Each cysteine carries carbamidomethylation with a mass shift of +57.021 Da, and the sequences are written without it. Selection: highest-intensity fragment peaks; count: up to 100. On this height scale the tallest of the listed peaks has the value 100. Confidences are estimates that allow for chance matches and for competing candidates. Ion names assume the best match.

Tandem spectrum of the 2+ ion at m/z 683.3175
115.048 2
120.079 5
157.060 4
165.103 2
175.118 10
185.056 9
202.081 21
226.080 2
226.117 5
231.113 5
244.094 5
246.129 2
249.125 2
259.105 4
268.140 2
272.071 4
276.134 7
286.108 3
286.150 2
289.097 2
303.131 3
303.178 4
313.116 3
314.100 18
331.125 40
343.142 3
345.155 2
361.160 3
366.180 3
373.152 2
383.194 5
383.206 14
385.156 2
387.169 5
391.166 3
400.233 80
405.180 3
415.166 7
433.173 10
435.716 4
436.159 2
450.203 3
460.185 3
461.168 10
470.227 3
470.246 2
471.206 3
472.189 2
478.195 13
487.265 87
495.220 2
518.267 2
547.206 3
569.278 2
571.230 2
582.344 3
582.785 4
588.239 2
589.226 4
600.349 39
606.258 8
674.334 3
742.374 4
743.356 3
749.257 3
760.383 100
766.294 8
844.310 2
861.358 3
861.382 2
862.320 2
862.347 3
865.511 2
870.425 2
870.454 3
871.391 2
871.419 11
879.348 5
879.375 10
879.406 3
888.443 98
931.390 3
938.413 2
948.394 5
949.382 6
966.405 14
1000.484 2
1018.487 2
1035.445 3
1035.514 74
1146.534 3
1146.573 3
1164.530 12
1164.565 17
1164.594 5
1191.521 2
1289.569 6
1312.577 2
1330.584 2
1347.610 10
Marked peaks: 175.118 [y1]; 303.178 [y2]; 400.233 [y3]; 487.265 [y4]; 600.349 [y5]; 760.383 [y6]; 888.443 [y7]; 1035.514 [y8]; 518.267 [y8 2+]; 1164.565 [y9]; 582.785 [y9 2+]; 202.081 [b2]; 331.125 [b3]; 478.195 [b4]; 606.258 [b5]; 766.294 [b6]; 879.375 [b7]; 966.405 [b8]; 1191.521 [b10]; 286.150 [y2-NH3]; 383.206 [y3-NH3]; 470.246 [y4-NH3]; 582.344 [y5-H2O]; 742.374 [y6-H2O]; 743.356 [y6-NH3]; 870.425 [y7-H2O]; 871.419 [y7-NH3]; 435.716 [y7-H2O 2+]; 1018.487 [y8-NH3]; 1146.534 [y9-H2O]; 185.056 [b2-NH3]; 313.116 [b3-H2O]; 314.100 [b3-NH3]; 460.185 [b4-H2O]; 461.168 [b4-NH3]; 588.239 [b5-H2O]; 589.226 [b5-NH3]; 749.257 [b6-NH3]; 861.358 [b7-H2O]; 862.347 [b7-NH3]; 948.394 [b8-H2O]; 949.382 [b8-NH3]; 303.131 [a3]; 450.203 [a4]; 938.413 [a8]; 244.094 [int. NE]; 276.134 [int. FQ]; 289.097 [int. QC]; 373.152 [int. NEF-H2O]; 387.169 [int. EFQ-H2O]; 391.166 [int. NEF]; 405.180 [int. EFQ]; 120.079 [imm F]
Proposed sequence: SNEFQCLSPQR (99%)
Modified residues: only the fixed ones; Precursor mass error: +4.5 ppm; Matched intensity: 83%; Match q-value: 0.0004; Order not fixed by the main ion series: S1-N2

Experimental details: The biological material was derived from Rattus rattus. Sample details: extract: purified megalin with co-purified proteins. The peptides result from digestion with trypsin. Acquisition was done on TripleTOF 5600.